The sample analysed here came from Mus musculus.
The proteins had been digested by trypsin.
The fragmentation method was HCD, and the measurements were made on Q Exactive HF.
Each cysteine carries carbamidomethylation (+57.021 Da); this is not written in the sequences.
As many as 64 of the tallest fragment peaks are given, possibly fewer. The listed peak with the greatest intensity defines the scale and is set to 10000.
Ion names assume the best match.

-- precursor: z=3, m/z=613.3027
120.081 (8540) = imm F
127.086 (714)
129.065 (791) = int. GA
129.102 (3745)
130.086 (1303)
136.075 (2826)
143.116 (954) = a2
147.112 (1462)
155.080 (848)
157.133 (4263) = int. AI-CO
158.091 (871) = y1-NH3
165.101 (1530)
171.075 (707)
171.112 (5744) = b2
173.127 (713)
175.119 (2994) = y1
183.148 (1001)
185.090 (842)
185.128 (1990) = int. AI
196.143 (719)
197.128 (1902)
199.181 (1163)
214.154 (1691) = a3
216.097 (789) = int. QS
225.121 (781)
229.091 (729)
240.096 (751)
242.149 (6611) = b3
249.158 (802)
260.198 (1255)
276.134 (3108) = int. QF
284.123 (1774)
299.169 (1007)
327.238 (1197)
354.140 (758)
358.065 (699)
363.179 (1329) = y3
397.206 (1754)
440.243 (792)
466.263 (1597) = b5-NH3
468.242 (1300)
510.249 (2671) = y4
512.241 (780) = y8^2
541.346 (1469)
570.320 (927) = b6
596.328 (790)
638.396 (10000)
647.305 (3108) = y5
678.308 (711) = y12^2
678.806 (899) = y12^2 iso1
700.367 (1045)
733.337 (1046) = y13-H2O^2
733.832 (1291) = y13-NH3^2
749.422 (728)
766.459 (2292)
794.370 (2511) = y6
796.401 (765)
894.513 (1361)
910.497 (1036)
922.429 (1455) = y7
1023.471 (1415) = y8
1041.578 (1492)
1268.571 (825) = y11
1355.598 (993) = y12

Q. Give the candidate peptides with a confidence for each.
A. {"LGAIQSGSTTQFHFGMR": "near certain, 99%"}

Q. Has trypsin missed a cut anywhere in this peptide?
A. No.